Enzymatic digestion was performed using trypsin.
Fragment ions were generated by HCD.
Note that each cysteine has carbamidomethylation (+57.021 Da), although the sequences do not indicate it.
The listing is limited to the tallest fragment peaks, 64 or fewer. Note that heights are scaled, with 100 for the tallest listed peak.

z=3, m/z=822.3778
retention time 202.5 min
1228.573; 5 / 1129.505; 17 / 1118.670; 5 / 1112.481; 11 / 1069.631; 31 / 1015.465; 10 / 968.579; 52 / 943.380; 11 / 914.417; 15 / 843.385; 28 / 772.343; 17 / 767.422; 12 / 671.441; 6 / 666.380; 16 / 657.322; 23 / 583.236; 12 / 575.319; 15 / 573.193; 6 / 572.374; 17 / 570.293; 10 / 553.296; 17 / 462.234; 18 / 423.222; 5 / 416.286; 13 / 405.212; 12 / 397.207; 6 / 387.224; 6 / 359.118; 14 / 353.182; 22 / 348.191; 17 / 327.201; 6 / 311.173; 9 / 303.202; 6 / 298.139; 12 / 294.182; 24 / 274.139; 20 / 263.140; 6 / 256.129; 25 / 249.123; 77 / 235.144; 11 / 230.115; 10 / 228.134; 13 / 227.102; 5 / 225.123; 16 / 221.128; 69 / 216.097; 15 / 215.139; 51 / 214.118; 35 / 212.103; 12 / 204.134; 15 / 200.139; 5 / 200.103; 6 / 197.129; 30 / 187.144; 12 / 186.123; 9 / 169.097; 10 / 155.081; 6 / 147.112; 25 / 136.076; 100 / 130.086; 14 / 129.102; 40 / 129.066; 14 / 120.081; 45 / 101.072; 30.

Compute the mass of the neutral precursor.
2464.112 Da, found by subtracting 1.00728 from the m/z and multiplying the difference by 3.

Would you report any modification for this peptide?
No modifications to list.

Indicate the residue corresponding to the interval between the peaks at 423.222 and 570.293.
The difference is 147.071, which corresponds to phenylalanine (F), residue mass 147.068.

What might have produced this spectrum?
1. EIQDDMQTLYVNTAADSFEFK [99%]

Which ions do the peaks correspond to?
101.07 = immonium Q | 120.08 = immonium F | 129.10 = y1-H2O | 130.09 = y1-NH3 | 136.08 = immonium Y | 147.11 = y1 | 215.14 = a2 | 225.12 = b2-H2O | 294.18 = y2 | 353.18 = b3-H2O | 359.12 = QDD internal | 405.21 = y3-H2O | 423.22 = y3 | 570.29 = y4 | 583.24 = b5-H2O | 657.32 = y5 | 772.34 = y6 | 843.39 = y7 | 914.42 = y8 | 943.38 = b8-H2O | 1015.47 = y9 | 1112.48 = y10-NH3 | 1129.51 = y10 | 1228.57 = y11

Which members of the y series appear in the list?
y1, y2, y3, y4, y5, y6, y7, y8, y9, y10 and y11.

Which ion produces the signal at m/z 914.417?
You are looking at y8 at m/z 914.417, which corresponds to the last 8 residues (AADSFEFK), charge 1+.

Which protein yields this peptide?
Structural maintenance of chromosomes flexible hinge domain-containing protein 1 (SMCHD1, A6NHR9), residues 394 to 414.

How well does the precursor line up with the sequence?
The calculated value is m/z 822.3774, and the resulting error is +0.5 ppm.